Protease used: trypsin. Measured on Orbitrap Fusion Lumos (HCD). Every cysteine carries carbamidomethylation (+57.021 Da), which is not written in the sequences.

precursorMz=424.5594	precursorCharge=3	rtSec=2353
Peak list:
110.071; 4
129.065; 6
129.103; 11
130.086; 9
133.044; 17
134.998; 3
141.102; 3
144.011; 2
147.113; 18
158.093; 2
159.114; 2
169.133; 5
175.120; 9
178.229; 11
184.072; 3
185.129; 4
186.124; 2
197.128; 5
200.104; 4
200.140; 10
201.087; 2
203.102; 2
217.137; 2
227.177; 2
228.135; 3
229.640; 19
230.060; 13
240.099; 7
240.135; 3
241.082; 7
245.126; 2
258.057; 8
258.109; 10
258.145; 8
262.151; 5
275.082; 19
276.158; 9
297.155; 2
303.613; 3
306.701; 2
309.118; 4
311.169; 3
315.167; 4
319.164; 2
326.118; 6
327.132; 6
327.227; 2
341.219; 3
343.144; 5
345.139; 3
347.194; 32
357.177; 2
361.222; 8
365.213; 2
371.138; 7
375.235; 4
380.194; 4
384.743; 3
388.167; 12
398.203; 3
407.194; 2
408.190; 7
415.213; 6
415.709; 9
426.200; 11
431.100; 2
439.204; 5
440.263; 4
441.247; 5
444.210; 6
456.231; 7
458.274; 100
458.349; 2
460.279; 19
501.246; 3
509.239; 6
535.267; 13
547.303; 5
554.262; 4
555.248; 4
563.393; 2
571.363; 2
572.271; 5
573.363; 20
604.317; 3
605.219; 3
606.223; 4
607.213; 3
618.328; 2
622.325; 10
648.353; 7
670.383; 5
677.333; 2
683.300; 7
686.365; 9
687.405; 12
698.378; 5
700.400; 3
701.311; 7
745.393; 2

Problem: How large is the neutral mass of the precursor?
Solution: That works out to 1270.656 Da: (m/z − 1.00728) × 3.

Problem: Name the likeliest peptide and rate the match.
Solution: EQSVQEIPVSR (prob. 99%)

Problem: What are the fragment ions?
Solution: 158.093 [y1-NH3], 175.120 [y1], 229.640 [y4++], 240.099 [b2-H2O], 241.082 [b2-NH3], 245.126 [y2-NH3], 258.109 [b2], 262.151 [y2], 297.155 [internal-QSV-H2O], 315.167 [internal-QSV], 327.132 [b3-H2O], 345.139 [b3], 357.177 [internal-VQE], 361.222 [y3], 426.200 [b4-H2O], 440.263 [y4-H2O], 441.247 [y4-NH3], 444.210 [b4], 458.274 [y4], 554.262 [b5-H2O], 555.248 [b5-NH3], 571.363 [y5], 572.271 [b5], 683.300 [b6-H2O], 700.400 [y6], 701.311 [b6]
Apparently also in the isolation window: AGALCLSR (2+), giving 129.065 [b2], 200.104 [b3], 375.235 [y3], 535.267 [y4], 648.353 [y5]